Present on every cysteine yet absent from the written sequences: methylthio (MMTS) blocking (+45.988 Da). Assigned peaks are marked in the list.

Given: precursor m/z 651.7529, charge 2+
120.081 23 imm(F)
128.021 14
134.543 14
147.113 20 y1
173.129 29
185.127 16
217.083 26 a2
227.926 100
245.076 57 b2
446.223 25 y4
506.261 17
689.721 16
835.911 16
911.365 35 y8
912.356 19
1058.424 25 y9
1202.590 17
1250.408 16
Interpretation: DEFTNTCPSDK
Confidence in the match: high
Other candidates: none
Mods: only the fixed ones; Molecular formula: C52H79N13O22S2; Error: +0.6 ppm; Intensity explained: 43%; Cleavages seen: 4 of 10; Species: Homo sapiens; Precursor neutral mass: 1301.491 Da; Residues the ladder does not order: D1-E2, T4-C7, P8-D10

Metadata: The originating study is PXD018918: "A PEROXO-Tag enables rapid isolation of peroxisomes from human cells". Organism of origin: Homo sapiens. Conditions of this sample: strain: HEK293T; material: whole-cell lysate; extract: none (whole-cell digest); pool: Control-PEROXO and HA-PEROXO cells combined, high pH fractionated. Protease used: trypsin. Run on Q Exactive HF-X.